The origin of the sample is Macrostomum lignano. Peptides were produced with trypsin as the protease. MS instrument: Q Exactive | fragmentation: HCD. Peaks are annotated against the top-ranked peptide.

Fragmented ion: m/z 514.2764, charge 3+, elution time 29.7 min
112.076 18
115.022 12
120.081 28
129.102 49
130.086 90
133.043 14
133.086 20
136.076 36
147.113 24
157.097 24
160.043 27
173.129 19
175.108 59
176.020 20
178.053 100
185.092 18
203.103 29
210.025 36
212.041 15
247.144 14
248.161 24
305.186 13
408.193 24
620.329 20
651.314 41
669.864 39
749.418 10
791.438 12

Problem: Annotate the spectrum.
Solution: {"130.086": "y1-NH3", "175.108": "a2", "129.102": "y1-H2O", "651.314": "y6", "669.864": "y12++", "203.103": "b2", "120.081": "Imm-F", "248.161": "y2", "147.113": "y1", "408.193": "y3", "157.097": "internal GV", "620.329": "y11++", "185.092": "b2-H2O", "133.043": "Imm-C(cam)", "247.144": "internal VF", "791.438": "b7"}

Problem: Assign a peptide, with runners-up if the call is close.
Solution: TTVFRSVVSGVC[Carbamidomethyl]TK, near certain

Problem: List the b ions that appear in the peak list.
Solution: b2 and b7.

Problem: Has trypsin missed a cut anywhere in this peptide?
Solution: 1 missed: after R5.

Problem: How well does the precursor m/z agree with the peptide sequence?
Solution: The calculated m/z is 514.2766, so the error is -0.4 ppm.

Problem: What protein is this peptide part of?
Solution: VWFD domain-containing protein (BOX15_Mlig026472g1, A0A267H9D8), residues 523 to 536 (other genes whose proteins hold it: 2).